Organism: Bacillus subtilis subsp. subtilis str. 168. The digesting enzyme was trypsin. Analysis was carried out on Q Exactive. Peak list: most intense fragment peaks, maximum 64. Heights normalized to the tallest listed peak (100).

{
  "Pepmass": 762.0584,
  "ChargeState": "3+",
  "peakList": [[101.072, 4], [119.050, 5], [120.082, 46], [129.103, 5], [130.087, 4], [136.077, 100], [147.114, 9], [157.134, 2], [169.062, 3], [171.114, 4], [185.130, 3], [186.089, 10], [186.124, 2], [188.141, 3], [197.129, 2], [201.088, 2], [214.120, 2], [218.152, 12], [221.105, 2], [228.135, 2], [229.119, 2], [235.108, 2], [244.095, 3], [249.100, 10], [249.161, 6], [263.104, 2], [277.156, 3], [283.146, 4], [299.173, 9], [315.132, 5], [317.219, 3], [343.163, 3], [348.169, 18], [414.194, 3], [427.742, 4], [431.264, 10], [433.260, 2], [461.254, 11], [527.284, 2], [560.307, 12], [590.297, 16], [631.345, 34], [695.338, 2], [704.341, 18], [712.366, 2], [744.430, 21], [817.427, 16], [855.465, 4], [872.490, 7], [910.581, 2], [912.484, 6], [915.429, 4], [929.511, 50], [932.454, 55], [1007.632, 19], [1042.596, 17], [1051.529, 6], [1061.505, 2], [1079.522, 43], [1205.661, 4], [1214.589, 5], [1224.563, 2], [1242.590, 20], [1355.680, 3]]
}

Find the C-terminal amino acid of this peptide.
K, lysine.

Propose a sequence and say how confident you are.
[Gln->pyro-Glu]-QHVLENLDFYLGQLAENVAK (very high, 99%)

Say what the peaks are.
y1 at 147.114; y2 at 218.152; y3 at 317.219; y4 at 431.264; y5 at 560.307; y6 at 631.345; y7 at 744.430; y8 at 872.490; y9 at 929.511; y10 at 1042.596; y11 at 1205.661; b2 at 249.100; b3 at 348.169; b4 at 461.254; b5 at 590.297; b6 at 704.341; b7 at 817.427; b8 at 932.454; b9 at 1079.522; b10 at 1242.590; b11 at 1355.680; y1-H2O at 129.103; y1-NH3 at 130.087; y8-NH3 at 855.465; y8-H2O(2+) at 427.742; y9-NH3 at 912.484; b8-NH3 at 915.429; b9-H2O at 1061.505; a2 at 221.105; a4 at 433.260; a9 at 1051.529; a10 at 1214.589; int(LA-CO) at 157.134; int(LG) at 171.114; int(LA) at 185.130; int(GQ) at 186.089; int(NV-CO) at 186.124; int(AE) at 201.088; int(NV) at 214.120; int(NL) at 228.135; int(LD) at 229.119; int(DF-CO) at 235.108; int(EN) at 244.095; int(YL-CO) at 249.161; int(DF) at 263.104; int(YL) at 277.156; int(LGQ) at 299.173; int(AEN) at 315.132; int(NLD) at 343.163; imm. Q at 101.072; imm. F at 120.082; imm. Y at 136.077

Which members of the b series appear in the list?
b2, b3, b4, b5, b6, b7, b8, b9, b10 and b11.

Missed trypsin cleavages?
No site was missed.

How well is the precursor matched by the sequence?
m/z calculated: 762.0585. Resulting error: -0.1 ppm.

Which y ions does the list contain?
y1, y2, y3, y4, y5, y6, y7, y8, y9, y10 and y11.